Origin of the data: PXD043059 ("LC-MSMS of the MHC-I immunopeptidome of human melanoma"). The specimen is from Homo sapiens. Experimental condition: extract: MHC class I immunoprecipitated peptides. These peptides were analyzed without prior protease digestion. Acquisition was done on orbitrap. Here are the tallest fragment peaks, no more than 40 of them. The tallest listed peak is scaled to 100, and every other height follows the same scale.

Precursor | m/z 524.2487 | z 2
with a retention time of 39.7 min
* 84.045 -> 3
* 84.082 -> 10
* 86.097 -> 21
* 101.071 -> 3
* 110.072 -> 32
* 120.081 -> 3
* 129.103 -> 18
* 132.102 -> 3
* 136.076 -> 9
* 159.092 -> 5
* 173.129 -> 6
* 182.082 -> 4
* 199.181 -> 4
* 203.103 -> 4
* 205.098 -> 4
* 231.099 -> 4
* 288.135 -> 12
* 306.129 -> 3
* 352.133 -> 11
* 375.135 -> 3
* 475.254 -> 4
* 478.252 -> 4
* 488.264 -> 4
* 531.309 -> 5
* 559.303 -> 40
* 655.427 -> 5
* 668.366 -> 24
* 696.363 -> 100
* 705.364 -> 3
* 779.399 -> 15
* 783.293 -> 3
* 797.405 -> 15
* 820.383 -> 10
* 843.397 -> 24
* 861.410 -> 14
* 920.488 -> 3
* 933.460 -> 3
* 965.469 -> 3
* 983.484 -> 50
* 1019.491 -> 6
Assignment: RMTVAHM(ox)W
Reliability: 98%
Formula: C45H70N14O11S2
Calculated monoisotopic mass: 1046.4790 Da
Precursor mass error: +3.7 ppm
Explained intensity: 56%
Order taken from the database: R1-V4
Peak labels:
| m/z | ion |
|---|---|
| 110.07 | H immonium |
| 159.09 | W immonium |
| 205.10 | y1 |
| 288.14 | y2-CH4SO |
| 352.13 | y2 |
| 488.26 | b4 |
| 531.31 | a5 |
| 559.30 | b5 |
| 668.37 | a6 |
| 696.36 | b6 |
| 779.40 | b7-CH4SO |
| 843.40 | b7 |